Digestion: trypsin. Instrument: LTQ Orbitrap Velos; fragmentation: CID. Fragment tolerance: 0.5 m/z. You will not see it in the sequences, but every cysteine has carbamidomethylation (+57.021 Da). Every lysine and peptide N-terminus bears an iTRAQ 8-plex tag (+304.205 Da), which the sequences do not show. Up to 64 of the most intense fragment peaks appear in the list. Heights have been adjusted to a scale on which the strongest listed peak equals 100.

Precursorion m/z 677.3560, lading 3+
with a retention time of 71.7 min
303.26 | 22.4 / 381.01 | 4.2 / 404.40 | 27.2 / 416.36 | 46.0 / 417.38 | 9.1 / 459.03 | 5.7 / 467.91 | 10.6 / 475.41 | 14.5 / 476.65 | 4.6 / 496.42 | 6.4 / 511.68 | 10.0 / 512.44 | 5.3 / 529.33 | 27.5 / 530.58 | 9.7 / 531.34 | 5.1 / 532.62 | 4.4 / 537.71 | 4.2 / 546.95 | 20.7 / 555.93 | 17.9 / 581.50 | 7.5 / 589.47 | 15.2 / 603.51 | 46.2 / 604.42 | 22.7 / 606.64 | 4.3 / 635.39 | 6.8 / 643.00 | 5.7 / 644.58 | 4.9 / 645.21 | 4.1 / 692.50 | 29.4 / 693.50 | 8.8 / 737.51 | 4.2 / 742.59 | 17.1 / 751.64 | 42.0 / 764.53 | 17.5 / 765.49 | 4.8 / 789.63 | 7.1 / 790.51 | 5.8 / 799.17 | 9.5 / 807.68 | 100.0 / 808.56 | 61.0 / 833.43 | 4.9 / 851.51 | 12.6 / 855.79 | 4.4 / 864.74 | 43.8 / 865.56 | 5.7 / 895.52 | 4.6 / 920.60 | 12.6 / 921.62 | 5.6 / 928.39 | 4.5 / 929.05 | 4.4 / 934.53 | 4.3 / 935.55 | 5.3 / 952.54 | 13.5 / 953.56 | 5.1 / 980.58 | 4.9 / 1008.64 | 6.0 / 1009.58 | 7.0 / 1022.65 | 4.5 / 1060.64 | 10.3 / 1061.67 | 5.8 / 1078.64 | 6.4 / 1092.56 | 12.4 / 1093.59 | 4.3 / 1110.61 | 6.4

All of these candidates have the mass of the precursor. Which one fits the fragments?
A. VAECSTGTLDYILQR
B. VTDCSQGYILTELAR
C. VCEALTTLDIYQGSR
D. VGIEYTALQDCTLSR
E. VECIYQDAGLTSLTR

A, sequence VAECSTGTLDYILQR. Matched ions (b and y): 16 for A, 2 for B, 4 for C, 5 for D and 5 for E.

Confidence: 99%
Interpreted peaks: 303.26 [y2], 404.40 [b1], 416.36 [y3], 417.38 [y3 iso1], 475.41 [b2], 511.68 [y8 2+], 529.33 [y4], 546.95 [b8-H2O 2+], 555.93 [b8 2+], 603.51 [b9-H2O 2+], 692.50 [y5], 693.50 [y5 iso1], 742.59 [b11-H2O 2+], 751.64 [b11 2+], 764.53 [b4], 765.49 [b4 iso1], 799.17 [b12-H2O 2+], 807.68 [y6 or b12 2+], 851.51 [b5], 864.74 [b13 2+], 920.60 [y7], 921.62 [y7 iso1], 934.53 [b6-H2O], 952.54 [b6], 953.56 [b6 iso1], 1009.58 [b7], 1060.64 [y9-H2O], 1078.64 [y9], 1092.56 [b8-H2O], 1093.59 [b8-H2O iso1], 1110.61 [b8]